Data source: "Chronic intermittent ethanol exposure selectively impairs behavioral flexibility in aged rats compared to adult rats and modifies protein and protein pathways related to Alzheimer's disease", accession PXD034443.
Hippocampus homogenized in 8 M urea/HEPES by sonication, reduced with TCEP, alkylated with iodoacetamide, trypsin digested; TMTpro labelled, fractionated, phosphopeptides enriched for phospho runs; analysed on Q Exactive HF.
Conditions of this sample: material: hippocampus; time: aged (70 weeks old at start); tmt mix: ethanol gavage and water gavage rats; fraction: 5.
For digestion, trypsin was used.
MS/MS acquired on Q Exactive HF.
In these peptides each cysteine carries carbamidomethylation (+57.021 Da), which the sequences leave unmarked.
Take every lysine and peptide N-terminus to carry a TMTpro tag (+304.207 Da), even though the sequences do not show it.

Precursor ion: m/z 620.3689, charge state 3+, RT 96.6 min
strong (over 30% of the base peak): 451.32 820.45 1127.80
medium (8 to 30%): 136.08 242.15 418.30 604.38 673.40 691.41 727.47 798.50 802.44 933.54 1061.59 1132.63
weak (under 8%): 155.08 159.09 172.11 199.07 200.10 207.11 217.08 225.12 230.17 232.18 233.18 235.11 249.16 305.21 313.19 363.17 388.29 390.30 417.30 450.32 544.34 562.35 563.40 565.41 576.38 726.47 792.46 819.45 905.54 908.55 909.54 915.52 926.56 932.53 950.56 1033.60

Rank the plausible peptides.
IWSELQAYIK - confident, 99%

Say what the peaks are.
136.08 (imm(Y)), 159.09 (imm(W)), 172.11 (int(QA-CO)), 199.07 (int(SE-H2O)), 200.10 (int(QA)), 207.11 (int(AY-CO)), 217.08 (int(SE)), 235.11 (int(AY)), 242.15 (int(LQ)), 305.21 (intact tag), 313.19 (int(LQA)), 363.17 (int(QAY)), 390.30 (a1), 418.30 (b1), 451.32 (y1), 576.38 (a2), 604.38 (b2), 673.40 (b3-H2O), 691.41 (b3), 727.47 (y3), 792.46 (a4), 798.50 (y4), 802.44 (b4-H2O), 820.45 (b4), 905.54 (a5), 909.54 (y5-NH3), 915.52 (b5-H2O), 926.56 (y5), 933.54 (b5), 1033.60 (a6), 1061.59 (b6), 1132.63 (b7)

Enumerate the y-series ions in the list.
y1, y3, y4 and y5.

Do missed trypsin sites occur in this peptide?
None present.

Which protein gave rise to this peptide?
Adenylyl cyclase-associated protein 2 (Cap2, P52481), residues 192 to 201.

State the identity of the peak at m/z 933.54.
The ion b5 accounts for m/z 933.54: the first 5 residues (IWSEL), charge 1+.